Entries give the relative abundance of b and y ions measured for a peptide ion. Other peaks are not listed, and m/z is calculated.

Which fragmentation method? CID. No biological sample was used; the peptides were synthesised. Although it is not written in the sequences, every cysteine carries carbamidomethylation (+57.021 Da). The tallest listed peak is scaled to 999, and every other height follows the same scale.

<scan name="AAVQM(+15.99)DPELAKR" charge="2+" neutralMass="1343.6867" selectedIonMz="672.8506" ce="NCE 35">
<masses>242.150 303.214 357.219 370.208 374.251 414.732 487.335 488.250 517.244 552.279 585.795 601.814 616.378 632.271 637.332 713.430 729.324 828.457 858.366 971.450 975.493 1042.487 1103.551 1170.582 1202.620</masses>
<heights>21 26 35 29 70 2 65 27 41 109 3 236 10 488 32 999 9 112 30 28 142 39 48 16 3</heights>
<label>"b3" "y2" "y6²⁺" "b4" "y3" "y7²⁺" "y4" "y8²⁺" "b5" "y9²⁺" "b11²⁺" "y10²⁺" "y5" "b6" "y11²⁺" "y6" "b7" "y7" "b8" "b9" "y8" "b10" "y9" "b11" "y10"</label>
</scan>

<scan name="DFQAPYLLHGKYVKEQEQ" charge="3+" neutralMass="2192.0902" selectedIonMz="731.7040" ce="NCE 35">
<masses>263.103 276.119 331.161 391.161 404.178 462.198 462.227 526.275 533.220 543.274 554.785 559.251 571.785 623.315 635.833 661.315 679.857 717.364 722.314 736.399 760.384 817.930 830.946 835.398 866.457 901.975 923.447 948.483 966.005 1024.018 1039.539 1051.542 1085.542 1108.563 1142.563 1245.622 1270.658 1358.706 1471.790 1532.790 1731.906</masses>
<heights>24 10 1 65 3 97 97 1 4 1 18 2 1 27 4 13 25 9 5 3 9 21 6 5 999 648 16 11 258 145 1 1 6 5 3 2 2 1 1 1 1</heights>
<label>"b2" "y2" "y5²⁺" "b3" "y3" "b4" "y7²⁺" "y8²⁺" "y4" "b9²⁺" "y9²⁺" "b5" "b10²⁺" "y10²⁺" "b11²⁺" "y5" "y11²⁺" "b12²⁺" "b6" "y12²⁺" "y6" "y13²⁺" "b14²⁺" "b7" "y14²⁺" "y15²⁺" "y7" "b8" "y16²⁺" "b17²⁺" "y17²⁺" "y8" "b9" "y9" "b10" "y10" "b11" "y11" "y12" "b13" "y14"</label>
</scan>

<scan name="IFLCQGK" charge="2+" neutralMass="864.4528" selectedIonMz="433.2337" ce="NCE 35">
<masses>147.113 204.134 246.615 261.160 303.157 332.193 374.244 376.692 492.223 534.274 605.308 662.333 719.354 752.376</masses>
<heights>5 7 1 370 16 19 52 28 147 9 999 9 12 119</heights>
<label>"y1" "y2" "y4²⁺" "b2" "y5²⁺" "y3" "b3" "y6²⁺" "y4" "b4" "y5" "b5" "b6" "y6"</label>
</scan>

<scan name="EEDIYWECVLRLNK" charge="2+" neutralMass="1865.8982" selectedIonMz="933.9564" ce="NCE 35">
<masses>261.156 374.119 374.240 487.203 516.287 530.341 609.327 643.425 650.267 690.858 742.493 747.340 747.400 803.882 804.914 836.346 860.904 869.435 902.524 965.389 1031.567 1125.419 1217.646 1224.488 1337.572 1380.709 1493.673 1493.793 1606.757 1608.820 1720.800</masses>
<heights>10 178 178 57 14 332 81 281 87 362 161 999 999 21 553 85 65 326 675 95 706 32 945 72 62 620 328 328 210 25 124</heights>
<label>"y2" "b3" "y3" "b4" "y8²⁺" "y4" "y9²⁺" "y5" "b5" "y10²⁺" "y6" "b11²⁺" "y11²⁺" "b12²⁺" "y12²⁺" "b6" "b13²⁺" "y13²⁺" "y7" "b7" "y8" "b8" "y9" "b9" "b10" "y10" "b11" "y11" "b12" "y12" "b13"</label>
</scan>

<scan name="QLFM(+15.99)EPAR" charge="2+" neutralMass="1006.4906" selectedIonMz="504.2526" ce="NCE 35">
<masses>175.119 242.150 246.156 310.147 343.209 383.681 389.218 440.223 472.251 536.254 619.287 665.296 762.349 766.355 833.386 879.439</masses>
<heights>113 134 61 106 802 869 67 89 999 25 309 70 15 479 53 50</heights>
<label>"y1" "b2" "y2" "y5²⁺" "y3" "y6²⁺" "b3" "y7²⁺" "y4" "b4" "y5" "b5" "b6" "y6" "b7" "y7"</label>
</scan>

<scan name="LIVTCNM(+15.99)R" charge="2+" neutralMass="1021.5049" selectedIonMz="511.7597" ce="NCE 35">
<masses>175.119 227.175 298.618 322.154 326.244 349.141 398.676 427.292 436.197 455.218 587.322 596.228 697.276 701.365 796.344 848.400 909.428</masses>
<heights>10 450 15 15 184 24 703 60 71 49 21 189 770 10 999 15 9</heights>
<label>"y1" "b2" "y4²⁺" "y2" "b3" "y5²⁺" "y6²⁺" "b4" "y3" "y7²⁺" "b5" "y4" "y5" "b6" "y6" "b7" "y7"</label>
</scan>

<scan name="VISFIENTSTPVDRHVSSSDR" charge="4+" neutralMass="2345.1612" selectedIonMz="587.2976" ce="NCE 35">
<masses>175.119 189.093 213.160 263.128 276.125 290.146 300.192 315.162 325.659 353.504 377.178 386.527 418.878 447.260 452.560 464.210 472.239 481.571 515.253 529.752 551.242 553.268 560.344 566.293 596.282 599.316 627.813 628.327 650.310 678.337 686.348 689.387 712.010 721.853 749.705 772.377 780.407 787.369 803.430 829.398 848.936 893.919 898.471 904.477 941.987 943.470 950.461 985.503 991.509 1023.996 1058.497 1092.557</masses>
<heights>17 1 999 3 5 4 138 82 9 9 18 8 434 88 165 43 102 27 107 585 148 219 129 58 430 33 937 937 26 237 21 25 113 216 990 80 19 16 17 101 29 71 20 10 16 15 86 2 16 5 16 9</heights>
<label>"y1" "y3²⁺" "b2" "y7³⁺" "y5²⁺" "y2" "b3" "y8³⁺" "y6²⁺" "y9³⁺" "y3" "y10³⁺" "y11³⁺" "b4" "y12³⁺" "y4" "y8²⁺" "y13³⁺" "y14³⁺" "y9²⁺" "y5" "y15³⁺" "b5" "b15³⁺" "y16³⁺" "b16³⁺" "y11²⁺" "b17³⁺" "y6" "y12²⁺" "b19³⁺" "b6" "y19³⁺" "y13²⁺" "y20³⁺" "y14²⁺" "b14²⁺" "y7" "b7" "y15²⁺" "b15²⁺" "y16²⁺" "b16²⁺" "b8" "b17²⁺" "y8" "y17²⁺" "b18²⁺" "b9" "y18²⁺" "y9" "b10"</label>
</scan>

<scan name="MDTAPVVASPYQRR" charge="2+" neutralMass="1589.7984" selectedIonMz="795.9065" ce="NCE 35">
<masses>247.075 331.220 348.122 419.159 439.236 459.279 488.770 516.212 538.304 586.830 615.281 622.342 622.349 672.873 708.851 714.349 719.395 730.386 785.386 806.427 872.418 877.464 969.471 976.532 1075.601 1132.534 1172.653 1243.691 1260.593 1344.738 1416.694</masses>
<heights>2 2 9 3 5 1 4 4 2 75 6 33 33 999 1 8 14 10 5 9 2 14 1 6 4 1 11 1 1 1 12</heights>
<label>"b2" "y2" "b3" "b4" "y7²⁺" "y3" "y8²⁺" "b5" "y9²⁺" "y10²⁺" "b6" "y4" "y11²⁺" "y12²⁺" "b13²⁺" "b7" "y5" "y13²⁺" "b8" "y6" "b9" "y7" "b10" "y8" "y9" "b11" "y10" "y11" "b12" "y12" "b13"</label>
</scan>

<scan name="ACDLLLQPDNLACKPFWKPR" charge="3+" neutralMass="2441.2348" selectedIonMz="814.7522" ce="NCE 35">
<masses>232.075 272.172 347.102 367.211 400.267 460.186 479.785 559.800 573.270 586.346 595.319 651.861 686.354 708.882 733.414 766.396 806.895 814.922 830.467 855.421 878.951 911.466 935.493 958.562 992.035 1026.492 1048.577 1106.091 1118.593 1134.569 1140.535 1186.106 1189.630 1253.620 1302.714 1324.657 1416.757 1484.687 1531.784 1612.782 1628.837</masses>
<heights>5 15 63 5 17 49 6 9 114 14 24 17 130 171 11 40 24 1 136 2 517 4 999 35 464 7 138 360 48 2 1 2 39 4 5 3 7 2 1 2 3</heights>
<label>"b2" "y2" "b3" "y5²⁺" "y3" "b4" "y7²⁺" "y8²⁺" "b5" "y4" "y9²⁺" "y10²⁺" "b6" "y11²⁺" "y5" "y12²⁺" "b14²⁺" "y13²⁺" "y6" "b15²⁺" "y14²⁺" "b8" "y15²⁺" "y7" "y16²⁺" "b9" "y17²⁺" "y18²⁺" "y8" "b19²⁺" "b10" "y19²⁺" "y9" "b11" "y10" "b12" "y11" "b13" "y12" "b14" "y13"</label>
</scan>

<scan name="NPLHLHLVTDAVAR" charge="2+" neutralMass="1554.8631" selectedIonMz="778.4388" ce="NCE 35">
<masses>246.156 325.187 345.224 366.206 413.240 416.262 422.748 462.246 491.277 513.298 531.289 547.819 570.812 575.330 606.330 616.349 632.336 655.864 672.891 691.383 712.389 721.417 731.405 825.473 844.489 924.541 981.548 1025.589 1094.632 1140.616 1211.653 1231.691 1310.722 1344.775 1381.759 1441.827</masses>
<heights>14 53 12 5 1 360 1 152 53 10 49 80 15 238 31 967 171 36 587 19 174 391 308 161 368 103 999 27 542 275 14 486 33 28 33 1</heights>
<label>"y2" "b3" "y3" "y7²⁺" "b7²⁺" "y4" "y8²⁺" "b4" "y9²⁺" "b9²⁺" "y5" "y10²⁺" "b10²⁺" "b5" "b11²⁺" "y11²⁺" "y6" "b12²⁺" "y12²⁺" "b13²⁺" "b6" "y13²⁺" "y7" "b7" "y8" "b8" "y9" "b9" "y10" "b10" "b11" "y11" "b12" "y12" "b13" "y13"</label>
</scan>

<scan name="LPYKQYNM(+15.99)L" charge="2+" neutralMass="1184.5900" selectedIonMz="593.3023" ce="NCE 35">
<masses>211.144 279.137 374.207 393.180 397.216 406.702 454.237 488.234 502.302 527.755 536.760 556.244 630.361 684.302 793.424 812.397 907.467 975.460 1054.503 1072.513</masses>
<heights>33 50 47 67 1 1 11 64 44 299 999 24 34 25 105 79 91 159 10 39</heights>
<label>"b2" "y2" "b3" "y3" "b6²⁺" "y6²⁺" "b7²⁺" "y7²⁺" "b4" "b8²⁺" "y8²⁺" "y4" "b5" "y5" "b6" "y6" "b7" "y7" "b8" "y8"</label>
</scan>

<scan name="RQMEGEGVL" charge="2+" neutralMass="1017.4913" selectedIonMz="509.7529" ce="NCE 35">
<masses>231.170 273.129 285.167 288.192 366.161 394.671 416.207 417.234 444.206 474.256 545.250 602.271 603.298 731.314 734.339 788.336 862.398 887.404</masses>
<heights>9 1 5 13 2 46 14 6 999 18 26 5 13 52 5 129 1 180</heights>
<label>"y2" "b4²⁺" "b2" "y3" "b6²⁺" "b7²⁺" "b3" "y4" "b8²⁺" "y5" "b4" "b5" "y6" "b6" "y7" "b7" "y8" "b8"</label>
</scan>

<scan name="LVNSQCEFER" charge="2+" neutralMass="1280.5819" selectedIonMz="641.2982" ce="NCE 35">
<masses>175.119 213.160 304.162 327.203 370.655 414.235 451.230 478.201 535.222 542.293 580.273 584.756 702.324 740.303 831.367 868.362 955.394 978.435 1069.437 1107.478 1168.505</masses>
<heights>1 131 89 113 2 52 196 40 999 146 140 121 35 616 51 248 363 35 839 65 12</heights>
<label>"y1" "b2" "y2" "b3" "y5²⁺" "b4" "y3" "y7²⁺" "y8²⁺" "b5" "y4" "y9²⁺" "b6" "y5" "b7" "y6" "y7" "b8" "y8" "b9" "y9"</label>
</scan>

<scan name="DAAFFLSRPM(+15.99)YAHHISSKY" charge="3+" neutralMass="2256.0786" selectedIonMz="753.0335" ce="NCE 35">
<masses>258.108 299.166 310.176 397.208 405.177 436.225 484.240 503.261 552.245 553.275 576.779 597.324 626.793 665.329 675.319 693.829 734.383 796.886 830.888 853.428 871.442 887.430 908.462 926.962 930.946 942.479 974.462 1000.496 1005.515 1036.015 1038.510 1071.533 1105.542 1315.614 1349.631</masses>
<heights>102 28 46 57 77 8 65 22 94 260 66 113 80 172 297 80 618 339 32 553 93 108 133 999 81 38 85 624 35 180 196 12 23 7 33</heights>
<label>"b3" "y5²⁺" "y2" "y3" "b4" "y7²⁺" "y4" "b9²⁺" "b5" "y9²⁺" "b10²⁺" "y5" "y10²⁺" "b6" "y11²⁺" "b12²⁺" "y6" "y13²⁺" "b14²⁺" "y14²⁺" "y7" "b15²⁺" "b8" "y15²⁺" "b16²⁺" "y8" "b17²⁺" "y16²⁺" "b9" "y17²⁺" "b18²⁺" "y18²⁺" "y9" "b11" "y11"</label>
</scan>